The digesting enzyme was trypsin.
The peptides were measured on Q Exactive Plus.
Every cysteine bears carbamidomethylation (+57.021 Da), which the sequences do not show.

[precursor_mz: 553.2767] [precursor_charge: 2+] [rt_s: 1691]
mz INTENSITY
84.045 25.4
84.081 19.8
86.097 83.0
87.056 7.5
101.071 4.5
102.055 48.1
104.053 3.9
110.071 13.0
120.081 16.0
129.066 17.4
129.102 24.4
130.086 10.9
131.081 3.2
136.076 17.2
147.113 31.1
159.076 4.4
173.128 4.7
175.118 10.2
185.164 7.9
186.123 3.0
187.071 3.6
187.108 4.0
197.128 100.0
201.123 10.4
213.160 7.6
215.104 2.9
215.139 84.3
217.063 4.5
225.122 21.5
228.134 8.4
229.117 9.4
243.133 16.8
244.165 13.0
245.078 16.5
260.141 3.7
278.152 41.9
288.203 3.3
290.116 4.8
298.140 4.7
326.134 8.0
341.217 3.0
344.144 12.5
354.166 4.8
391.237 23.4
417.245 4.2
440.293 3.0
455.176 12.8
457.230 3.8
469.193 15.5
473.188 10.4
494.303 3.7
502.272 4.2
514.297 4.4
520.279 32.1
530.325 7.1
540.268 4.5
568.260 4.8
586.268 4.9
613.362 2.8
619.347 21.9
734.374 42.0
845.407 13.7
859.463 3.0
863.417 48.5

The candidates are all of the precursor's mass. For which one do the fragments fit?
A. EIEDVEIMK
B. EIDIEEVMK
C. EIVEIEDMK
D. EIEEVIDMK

Final answer: A, EIEDVEIMK.

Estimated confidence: 0.99
Marked peaks: 215.139 a2, 86.097 imm. L/I, 863.417 y7, 102.055 a1, 734.374 y6, 278.152 y2, 520.279 y4, 147.113 y1, 84.045 imm. E-H2O, 129.102 y1-H2O, 391.237 y3, 619.347 y5, 225.122 b2-H2O, 84.081 imm. K-NH3, 243.133 b2, 245.078 internal ED, 469.193 b4-H2O, 845.407 y7-H2O, 344.144 internal EDV, 130.086 y1-NH3, 473.188 internal EDVE, 201.123 internal VE-CO, 229.117 internal VE, 326.134 internal EDV-H2O, 586.268 b5, 354.166 b3-H2O, 568.260 b5-H2O, 502.272 y4-H2O, 187.108 internal DV-CO, 104.053 imm. M, 457.230 internal IEDV, 260.141 y2-H2O, 215.104 internal DV